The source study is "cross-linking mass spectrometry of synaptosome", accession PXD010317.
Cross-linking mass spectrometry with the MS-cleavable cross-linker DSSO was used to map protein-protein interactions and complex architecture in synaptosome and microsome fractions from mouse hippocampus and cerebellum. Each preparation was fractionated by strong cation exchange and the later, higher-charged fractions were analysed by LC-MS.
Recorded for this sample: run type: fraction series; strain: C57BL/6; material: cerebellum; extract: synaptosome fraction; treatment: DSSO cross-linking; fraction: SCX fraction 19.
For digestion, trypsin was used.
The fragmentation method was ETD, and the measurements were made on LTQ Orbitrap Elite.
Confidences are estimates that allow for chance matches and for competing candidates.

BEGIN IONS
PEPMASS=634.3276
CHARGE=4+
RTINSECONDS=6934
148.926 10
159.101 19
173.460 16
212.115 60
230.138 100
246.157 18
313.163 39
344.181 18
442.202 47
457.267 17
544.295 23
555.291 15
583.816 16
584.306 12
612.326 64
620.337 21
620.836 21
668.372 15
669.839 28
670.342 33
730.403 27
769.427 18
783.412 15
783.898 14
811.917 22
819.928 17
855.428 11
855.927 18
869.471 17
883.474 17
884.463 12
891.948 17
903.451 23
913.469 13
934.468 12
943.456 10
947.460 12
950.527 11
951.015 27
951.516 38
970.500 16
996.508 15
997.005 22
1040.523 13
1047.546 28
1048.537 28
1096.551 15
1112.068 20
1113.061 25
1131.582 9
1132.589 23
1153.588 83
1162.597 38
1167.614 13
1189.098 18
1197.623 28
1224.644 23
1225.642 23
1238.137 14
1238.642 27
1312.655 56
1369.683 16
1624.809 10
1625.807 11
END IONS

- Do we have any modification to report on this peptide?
  No.

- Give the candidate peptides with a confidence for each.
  {"HGTEILTGSGLNDGLWHSVSINAR": "99%"}

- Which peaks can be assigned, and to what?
  z1 (159.101); c2 (212.115); z2 (230.138); y2 (246.157); c3 (313.163); z3 (344.181); c4 (442.202); z4 (457.267); z5 (544.295); c5 (555.291); z10²⁺ (583.816); z11²⁺ (612.326); c6 (668.372); z12²⁺ (669.839); z12²⁺ M+1 (670.342); z7 (730.403); c7 (769.427); z14²⁺ (783.412); z15²⁺ (811.917); z16²⁺ (855.428); z16²⁺ M+1 (855.927); y8 (883.474); c17²⁺ (903.451); c9 (913.469); z18²⁺ (934.468); c10 (970.500); c19²⁺ (996.508); c19²⁺ M+1 (997.005); z20²⁺ (1047.546); c21²⁺ (1096.551); z21²⁺ (1112.068); c22²⁺ (1153.588); z22²⁺ (1162.597); c23²⁺ (1189.098); c12 (1197.623); z11+H (1224.644); z11+H M+1 (1225.642); c13 (1312.655); c14 (1369.683)

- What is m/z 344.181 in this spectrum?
  m/z 344.181 corresponds to z3, i.e. the last 3 residues (NAR), charge 1+.